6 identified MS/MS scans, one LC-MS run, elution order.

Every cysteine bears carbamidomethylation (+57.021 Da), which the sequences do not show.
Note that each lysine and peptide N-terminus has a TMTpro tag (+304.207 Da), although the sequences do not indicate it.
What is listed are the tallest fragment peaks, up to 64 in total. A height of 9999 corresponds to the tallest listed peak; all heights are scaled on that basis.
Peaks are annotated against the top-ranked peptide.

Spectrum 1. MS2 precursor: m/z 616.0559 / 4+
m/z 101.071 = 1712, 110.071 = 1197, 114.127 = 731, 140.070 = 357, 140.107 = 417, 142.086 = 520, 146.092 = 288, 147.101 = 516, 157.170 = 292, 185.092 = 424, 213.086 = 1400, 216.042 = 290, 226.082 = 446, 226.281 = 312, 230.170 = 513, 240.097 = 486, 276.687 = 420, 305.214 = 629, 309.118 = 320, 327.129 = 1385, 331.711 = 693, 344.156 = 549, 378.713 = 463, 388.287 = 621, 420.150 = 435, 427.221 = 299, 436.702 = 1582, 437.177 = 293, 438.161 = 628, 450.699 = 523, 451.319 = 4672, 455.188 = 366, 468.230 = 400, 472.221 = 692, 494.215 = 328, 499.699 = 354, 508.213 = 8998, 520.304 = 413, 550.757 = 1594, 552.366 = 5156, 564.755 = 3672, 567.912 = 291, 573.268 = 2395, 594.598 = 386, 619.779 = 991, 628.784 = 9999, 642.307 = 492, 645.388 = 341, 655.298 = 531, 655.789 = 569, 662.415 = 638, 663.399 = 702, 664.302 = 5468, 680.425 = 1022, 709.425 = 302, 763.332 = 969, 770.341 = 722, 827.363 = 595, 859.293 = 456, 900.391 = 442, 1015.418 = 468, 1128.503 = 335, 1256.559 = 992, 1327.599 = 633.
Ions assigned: b7²⁺ (628.784) | b5²⁺ (508.213) | b8²⁺ (664.302) | y2 (552.366) | y1 (451.319) | b6²⁺ (564.755) | Q immonium (101.071) | int PD (213.086) | int PDN (327.129) | H immonium (110.071) | y3 (680.425) | b7 (1256.559) | b7-H2O²⁺ (619.779) | b3 (763.332) | b10²⁺ (770.341) | y3-NH3 (663.399) | y3-H2O²⁺ (331.711) | y3-H2O (662.415) | b8 (1327.599) | cleaved tag (305.214) | b11²⁺ (827.363) | b8-NH3²⁺ (655.789) | b8-H2O²⁺ (655.298) | b4²⁺ (450.699) | b5 (1015.418) | b4 (900.391) | int PD-CO (185.092) | y2²⁺ (276.687) | b2 (520.304) | int PDNQ (455.188) | b5-NH3²⁺ (499.699) | b6 (1128.503) | Y(ph) immonium (216.042)
Best match: SQY[+79.9663]HDLQAPDNQQTK
Reliability: 99%

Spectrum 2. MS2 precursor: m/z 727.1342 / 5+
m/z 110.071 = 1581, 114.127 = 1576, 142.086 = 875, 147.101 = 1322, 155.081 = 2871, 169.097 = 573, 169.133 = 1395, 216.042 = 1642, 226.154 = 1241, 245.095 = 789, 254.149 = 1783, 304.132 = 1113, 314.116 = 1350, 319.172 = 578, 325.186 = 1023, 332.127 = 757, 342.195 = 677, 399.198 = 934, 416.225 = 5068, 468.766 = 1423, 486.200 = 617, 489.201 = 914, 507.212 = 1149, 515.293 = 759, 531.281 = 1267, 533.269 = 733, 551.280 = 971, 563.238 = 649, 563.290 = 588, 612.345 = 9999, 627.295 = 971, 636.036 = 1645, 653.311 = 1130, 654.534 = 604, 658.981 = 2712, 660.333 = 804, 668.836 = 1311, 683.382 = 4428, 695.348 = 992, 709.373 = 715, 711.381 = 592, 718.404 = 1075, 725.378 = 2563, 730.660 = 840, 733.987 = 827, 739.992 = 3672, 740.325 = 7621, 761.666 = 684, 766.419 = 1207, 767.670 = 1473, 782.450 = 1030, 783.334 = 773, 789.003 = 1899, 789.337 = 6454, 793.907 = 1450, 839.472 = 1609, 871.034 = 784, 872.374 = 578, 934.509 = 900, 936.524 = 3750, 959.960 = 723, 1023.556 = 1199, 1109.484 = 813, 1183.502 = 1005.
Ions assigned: y6 (612.345) | b17³⁺ M+1 (740.325) | y4 (416.225) | y7 (683.382) | y10 (936.524) | b17³⁺ (739.992) | int PG (155.081) | b16³⁺ (658.981) | b11²⁺ (725.378) | b18³⁺ (789.003) | int PGV (254.149) | Y(ph) immonium (216.042) | y9 (839.472) | H immonium (110.071) | b12²⁺ (793.907) | y10²⁺ (468.766) | int PM[+15.9949]S-H2O (314.116) | b10²⁺ (668.836) | b7²⁺ (531.281) | y11 (1023.556) | y8 (782.450) | int PGVA (325.186) | y4-NH3 (399.198) | b17²⁺ (1109.484) | int M[+15.9949]P (245.095) | y5 (515.293) | int PM[+15.9949]S (332.127) | y7²⁺ (342.195) | int PM[+15.9949]SPG (486.200) | b13³⁺ (563.290) | y3 (319.172) | int AP (169.097)
Best match: GGHHRPDSSTLHTDDGY[+79.9663]M[+15.9949]PM[+15.9949]SPGVAPVPSGR
Reliability: 95%

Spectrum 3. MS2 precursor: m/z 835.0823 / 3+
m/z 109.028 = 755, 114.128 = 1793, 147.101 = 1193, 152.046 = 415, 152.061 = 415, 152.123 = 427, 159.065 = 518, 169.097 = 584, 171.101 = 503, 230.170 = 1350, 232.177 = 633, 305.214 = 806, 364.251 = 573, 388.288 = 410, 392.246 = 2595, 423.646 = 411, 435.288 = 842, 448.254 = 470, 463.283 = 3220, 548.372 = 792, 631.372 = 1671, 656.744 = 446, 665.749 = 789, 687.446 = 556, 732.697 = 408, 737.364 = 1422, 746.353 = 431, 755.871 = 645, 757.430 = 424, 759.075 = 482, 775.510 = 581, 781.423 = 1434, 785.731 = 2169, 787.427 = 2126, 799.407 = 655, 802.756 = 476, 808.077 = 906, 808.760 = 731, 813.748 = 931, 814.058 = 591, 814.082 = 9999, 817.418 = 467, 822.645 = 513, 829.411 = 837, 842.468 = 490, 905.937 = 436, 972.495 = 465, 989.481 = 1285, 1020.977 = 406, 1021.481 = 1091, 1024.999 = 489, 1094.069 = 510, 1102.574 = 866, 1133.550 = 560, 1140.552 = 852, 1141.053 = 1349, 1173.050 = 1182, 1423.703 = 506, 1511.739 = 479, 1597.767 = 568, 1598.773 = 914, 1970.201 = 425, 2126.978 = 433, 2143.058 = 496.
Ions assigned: b2 (463.283) | b1 (392.246) | b4 (631.372) | parent-CH4SO³⁺ (813.748) | y11 M+1 (1598.773) | a2 (435.288) | parent-NH3³⁺ (829.411) | cleaved tag (305.214) | y2 (548.372) | y10²⁺ (755.871) | y4 (775.510) | a1 (364.251) | y11 (1597.767) | y3-NH3 (687.446) | y9 (1423.703) | b6-CH4SO (842.468) | y15²⁺ (1020.977)
Best match: SAPAM[+15.9949]QSSGSFNY[+79.9663]ARPK
Reliability: 99%

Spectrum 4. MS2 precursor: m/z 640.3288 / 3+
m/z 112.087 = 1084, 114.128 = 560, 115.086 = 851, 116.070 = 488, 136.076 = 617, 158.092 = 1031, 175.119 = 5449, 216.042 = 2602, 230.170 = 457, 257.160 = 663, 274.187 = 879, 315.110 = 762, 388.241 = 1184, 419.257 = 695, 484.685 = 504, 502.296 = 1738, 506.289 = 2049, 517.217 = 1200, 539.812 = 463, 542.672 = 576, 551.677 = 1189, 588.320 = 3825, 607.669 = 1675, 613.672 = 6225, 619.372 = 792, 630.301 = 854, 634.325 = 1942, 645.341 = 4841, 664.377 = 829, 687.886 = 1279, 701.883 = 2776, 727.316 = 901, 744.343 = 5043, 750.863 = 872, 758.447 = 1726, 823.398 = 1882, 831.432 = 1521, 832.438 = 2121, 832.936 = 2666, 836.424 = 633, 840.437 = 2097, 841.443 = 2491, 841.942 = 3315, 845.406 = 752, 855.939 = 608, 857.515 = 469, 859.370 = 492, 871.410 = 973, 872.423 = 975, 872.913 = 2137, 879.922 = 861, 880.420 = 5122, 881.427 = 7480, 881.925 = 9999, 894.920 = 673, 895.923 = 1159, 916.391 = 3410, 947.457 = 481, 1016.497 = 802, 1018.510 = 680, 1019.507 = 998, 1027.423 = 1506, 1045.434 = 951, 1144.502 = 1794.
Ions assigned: y1 (175.119) | y5 (744.343) | b9²⁺ (645.341) | b8²⁺ (588.320) | y7 (916.391) | b10²⁺ (701.883) | Y(ph) immonium (216.042) | b2 (506.289) | parent-H2O³⁺ (634.325) | b11²⁺ (823.398) | y9 (1144.502) | b6²⁺ (502.296) | b4-NH3 (758.447) | parent-H3PO4³⁺ (607.669) | y8-H2O (1027.423) | y3 (517.217) | b4²⁺ (388.241) | R-NH3 immonium (112.087) | y1-NH3 (158.092) | y8 (1045.434) | y5-NH3 (727.316) | y2 (274.187) | y12²⁺ (750.863) | y4 (630.301) | b3 (619.372) | b1 (419.257) | y2-NH3 (257.160) | Y immonium (136.076) | y6 (859.370) | b5-NH3 (857.515)
Best match: NSLRVEGDNIY[+79.9663]VR
Reliability: 99%

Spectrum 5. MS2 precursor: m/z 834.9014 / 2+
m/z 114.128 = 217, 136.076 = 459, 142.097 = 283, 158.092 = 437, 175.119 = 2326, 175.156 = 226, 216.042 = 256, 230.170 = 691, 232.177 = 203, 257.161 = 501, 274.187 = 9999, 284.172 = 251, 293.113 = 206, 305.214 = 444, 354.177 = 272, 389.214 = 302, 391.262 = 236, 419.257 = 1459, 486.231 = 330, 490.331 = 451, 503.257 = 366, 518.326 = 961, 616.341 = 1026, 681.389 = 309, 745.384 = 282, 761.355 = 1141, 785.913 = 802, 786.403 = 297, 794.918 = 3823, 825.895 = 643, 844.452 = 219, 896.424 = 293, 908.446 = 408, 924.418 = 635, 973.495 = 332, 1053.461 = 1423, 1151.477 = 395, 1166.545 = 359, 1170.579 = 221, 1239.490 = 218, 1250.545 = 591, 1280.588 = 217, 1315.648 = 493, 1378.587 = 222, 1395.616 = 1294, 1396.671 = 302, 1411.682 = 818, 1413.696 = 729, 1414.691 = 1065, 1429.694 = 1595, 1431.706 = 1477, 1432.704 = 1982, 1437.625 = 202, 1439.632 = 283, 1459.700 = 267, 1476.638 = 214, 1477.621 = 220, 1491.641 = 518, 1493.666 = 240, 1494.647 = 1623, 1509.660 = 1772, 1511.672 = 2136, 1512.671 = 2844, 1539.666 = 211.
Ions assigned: y2 (274.187) | y1 (175.119) | b1 (419.257) | b5 (1053.461) | b8 (1395.616) | b3 (761.355) | y5 (616.341) | b2 (518.326) | parent-H3PO4²⁺ (785.913) | parent-H2O²⁺ (825.895) | b4 (924.418) | y9 (1250.545) | y2-NH3 (257.161) | Y immonium (136.076) | a2 (490.331) | cleaved tag (305.214) | y1-NH3 (158.092) | y7 (908.446) | y8 (1151.477) | y4 (503.257) | b6 (1166.545) | y4-NH3 (486.231) | y3 (389.214) | a4 (896.424) | y6 (745.384) | Y(ph) immonium (216.042) | a1 (391.262) | b8-NH3 (1378.587) | b7 (1280.588) | int YE (293.113)
Best match: NVY[+79.9663]YELNDVR
Reliability: 98%

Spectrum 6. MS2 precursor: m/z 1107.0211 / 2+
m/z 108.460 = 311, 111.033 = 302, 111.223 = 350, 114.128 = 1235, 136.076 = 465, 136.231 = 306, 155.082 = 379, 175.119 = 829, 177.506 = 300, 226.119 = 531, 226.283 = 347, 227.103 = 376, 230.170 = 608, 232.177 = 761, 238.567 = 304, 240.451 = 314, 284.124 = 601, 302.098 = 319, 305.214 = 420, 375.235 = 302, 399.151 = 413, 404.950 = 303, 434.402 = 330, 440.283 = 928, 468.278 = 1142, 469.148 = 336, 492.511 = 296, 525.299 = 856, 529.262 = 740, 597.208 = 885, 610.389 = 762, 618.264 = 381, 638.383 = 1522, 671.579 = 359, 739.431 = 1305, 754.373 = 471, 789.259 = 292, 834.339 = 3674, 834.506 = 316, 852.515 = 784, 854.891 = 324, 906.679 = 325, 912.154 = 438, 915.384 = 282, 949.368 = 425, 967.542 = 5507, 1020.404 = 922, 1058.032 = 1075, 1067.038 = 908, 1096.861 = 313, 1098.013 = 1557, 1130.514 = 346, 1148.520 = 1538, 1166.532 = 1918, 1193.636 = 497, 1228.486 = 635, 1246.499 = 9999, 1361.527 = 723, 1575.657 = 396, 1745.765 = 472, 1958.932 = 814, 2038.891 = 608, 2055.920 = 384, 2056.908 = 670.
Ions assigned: y10 (1246.499) | b6 (967.542) | y6 (834.339) | parent-H2O²⁺ (1098.013) | b3 (638.383) | b4 (739.431) | b1 (468.278) | parent-H3PO4²⁺ (1058.032) | a1 (440.283) | y8 (1020.404) | b2 (525.299) | y1 (175.119) | b5 (852.515) | a3 (610.389) | y11 (1361.527) | y10-H2O (1228.486) | b8 (1193.636) | y15 (1745.765) | Y immonium (136.076) | y7 (949.368) | cleaved tag (305.214) | y13 (1575.657) | y4 (618.264) | int PE (227.103) | b5-H2O (834.506) | y3 (375.235)
Best match: YGLTLDPEADSEY[+79.9663]LSR
Reliability: 99%

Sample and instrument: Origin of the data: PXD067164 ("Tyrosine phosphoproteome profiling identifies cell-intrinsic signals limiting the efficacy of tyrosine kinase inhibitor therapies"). The sample was obtained from Homo sapiens. Recorded for this sample: material: cultured cancer cells; medium: RPMI-1640 with 10% FBS; extract: phosphotyrosine peptide immunoprecipitation then Fe-NTA enrichment. Proteins were subjected to digestion with trypsin. Setup: Orbitrap Exploris 480, HCD.